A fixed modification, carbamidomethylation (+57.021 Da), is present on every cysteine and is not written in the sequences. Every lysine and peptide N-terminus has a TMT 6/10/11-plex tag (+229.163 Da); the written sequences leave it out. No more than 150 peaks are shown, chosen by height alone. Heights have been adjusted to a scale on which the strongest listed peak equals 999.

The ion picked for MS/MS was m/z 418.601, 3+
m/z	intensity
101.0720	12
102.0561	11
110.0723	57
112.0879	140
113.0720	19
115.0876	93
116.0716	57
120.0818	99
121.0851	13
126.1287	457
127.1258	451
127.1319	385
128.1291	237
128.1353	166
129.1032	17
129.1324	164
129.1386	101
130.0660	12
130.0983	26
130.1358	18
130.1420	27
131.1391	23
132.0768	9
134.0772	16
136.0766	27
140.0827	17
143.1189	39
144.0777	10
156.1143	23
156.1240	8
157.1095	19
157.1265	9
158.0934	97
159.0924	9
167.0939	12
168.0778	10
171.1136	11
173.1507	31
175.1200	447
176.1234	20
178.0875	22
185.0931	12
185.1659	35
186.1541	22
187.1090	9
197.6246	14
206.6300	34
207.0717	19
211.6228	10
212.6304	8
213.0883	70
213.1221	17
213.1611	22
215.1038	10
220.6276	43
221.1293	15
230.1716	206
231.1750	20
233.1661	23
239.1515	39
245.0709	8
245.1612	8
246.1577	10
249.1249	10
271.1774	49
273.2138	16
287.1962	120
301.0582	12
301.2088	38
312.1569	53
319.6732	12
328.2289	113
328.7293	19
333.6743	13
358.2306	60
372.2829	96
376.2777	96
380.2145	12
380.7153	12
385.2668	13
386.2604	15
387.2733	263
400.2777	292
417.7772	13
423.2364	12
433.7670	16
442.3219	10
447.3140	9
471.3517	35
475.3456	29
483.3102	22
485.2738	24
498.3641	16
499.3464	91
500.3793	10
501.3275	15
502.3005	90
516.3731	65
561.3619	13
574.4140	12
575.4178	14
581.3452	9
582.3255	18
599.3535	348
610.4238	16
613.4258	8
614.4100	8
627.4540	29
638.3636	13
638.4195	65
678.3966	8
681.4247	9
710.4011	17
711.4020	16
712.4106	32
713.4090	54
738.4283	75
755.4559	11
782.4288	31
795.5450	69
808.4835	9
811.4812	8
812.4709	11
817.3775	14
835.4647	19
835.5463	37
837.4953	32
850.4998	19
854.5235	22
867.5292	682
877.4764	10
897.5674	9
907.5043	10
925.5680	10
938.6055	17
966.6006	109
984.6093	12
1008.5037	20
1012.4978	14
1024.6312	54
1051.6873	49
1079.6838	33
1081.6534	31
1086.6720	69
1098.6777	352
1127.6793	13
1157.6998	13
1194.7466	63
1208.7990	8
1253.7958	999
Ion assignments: 175.1200 (y1 +R) | 387.2733 (y3 +VL) | 502.3005 (y4 +D) | 599.3535 (y5 +P) | 755.4559 (y6 +R) | 854.5235 (y7 +V) | 287.1962 (b1 +G) | 400.2777 (b2 +L) | 499.3464 (b3 +V) | 328.2289 (b4++ +R) | 867.5292 (b6 +PD) | 966.6006 (b7 +V) | 1079.6838 (b8 +L) | 157.1095 (y1-H2O) | 158.0934 (y1-NH3) | 271.1774 (y2-NH3) | 485.2738 (y4-NH3) | 581.3452 (y5-H2O) | 582.3255 (y5-NH3) | 738.4283 (y6-NH3) | 837.4953 (y7-NH3) | 638.4195 (b4-NH3) | 850.4998 (b6-NH3) | 372.2829 (a2) | 471.3517 (a3) | 938.6055 (a7) | 1051.6873 (a8) | 1253.7958 (parent) | 185.0931 (internal-PD-CO) | 185.1659 (internal-LV-CO) | 187.1090 (internal-DV-CO) | 213.0883 (internal-PD) | 213.1611 (internal-LV) | 215.1038 (internal-DV) | 312.1569 (internal-PDV) | 112.0879 (Imm-R-NH3) | 230.1716 (cleaved tag) | 126.1287 (reporter) | 127.1258 (reporter) | 127.1319 (reporter) | 128.1291 (reporter) | 128.1353 (reporter) | 129.1324 (reporter) | 129.1386 (reporter) | 130.1358 (reporter) | 130.1420 (reporter) | 131.1391 (reporter) | 176.1234 (y1 13C) | 231.1750 (cleaved tag 13C) | 328.7293 (b4++ 13C)
Potential peptides:
#1 GLVRPDVLR: secure, 99%
Formula: C53[13C]4H101N16[15N]O14; Monoisotopic mass: 1252.7818 Da; Intensity explained: 73%; Backbone bonds with an ion: 8 of 8; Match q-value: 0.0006; Residues the ladder does not order: none

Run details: The material is from Cupriavidus necator H16. Sample conditions: strain: H16; material: cells. The proteins were cleaved with trypsin. Recorded on Q Exactive. Charge deconvolution was applied to those fragments whose charge was readable.